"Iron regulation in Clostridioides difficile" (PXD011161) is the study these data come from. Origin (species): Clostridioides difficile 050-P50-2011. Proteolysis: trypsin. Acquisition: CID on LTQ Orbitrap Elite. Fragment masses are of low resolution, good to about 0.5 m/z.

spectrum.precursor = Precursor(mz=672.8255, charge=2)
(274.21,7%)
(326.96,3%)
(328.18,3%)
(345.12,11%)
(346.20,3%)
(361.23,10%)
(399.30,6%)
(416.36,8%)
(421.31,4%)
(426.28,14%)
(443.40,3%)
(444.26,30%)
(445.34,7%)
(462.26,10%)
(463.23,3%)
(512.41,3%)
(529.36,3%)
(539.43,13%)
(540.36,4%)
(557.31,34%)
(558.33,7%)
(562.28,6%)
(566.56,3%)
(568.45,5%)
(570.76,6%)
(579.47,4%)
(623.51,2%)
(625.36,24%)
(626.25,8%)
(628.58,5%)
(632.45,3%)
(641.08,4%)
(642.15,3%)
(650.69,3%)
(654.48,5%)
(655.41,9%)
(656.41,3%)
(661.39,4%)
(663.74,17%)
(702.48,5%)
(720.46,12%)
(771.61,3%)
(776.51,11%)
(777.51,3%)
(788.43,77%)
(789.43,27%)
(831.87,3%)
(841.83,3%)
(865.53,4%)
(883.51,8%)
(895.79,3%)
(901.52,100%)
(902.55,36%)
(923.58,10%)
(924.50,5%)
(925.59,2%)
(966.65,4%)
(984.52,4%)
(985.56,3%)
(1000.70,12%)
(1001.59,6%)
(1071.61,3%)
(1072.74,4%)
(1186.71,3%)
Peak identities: 361.23 y(3) | 462.26 y(4) | 625.36 y(5) | 788.43 y(6) | 901.52 y(7) | 1000.70 y(8) | 1071.61 y(9) | 1186.71 y(10) | 274.21 b(3) | 345.12 b(4) | 444.26 b(5) | 557.31 b(6) | 720.46 b(7) | 984.52 b(9) | 426.28 b(5)-H2O | 539.43 b(6)-H2O | 702.48 b(7)-H2O | 865.53 b(8)-H2O | 416.36 a(5) | 529.36 a(6) | 663.74 parent-H2O²⁺ | 463.23 y(4) M+1 | 540.36 b(6)-H2O M+1 | 558.33 b(6) M+1 | 626.25 y(5) M+1 | 789.43 y(6) M+1 | 902.55 y(7) M+1 | 1001.59 y(8) M+1
Ranking:
1) TGDAVIYYTGER | 99%
Modified residues: none; Formula: C59H89N15O21; Protein match: Cd(2+)-exporting ATPase (copA_2, A0AB74R8D6); Residues: 49-60; Measured neutral mass: 1343.636 Da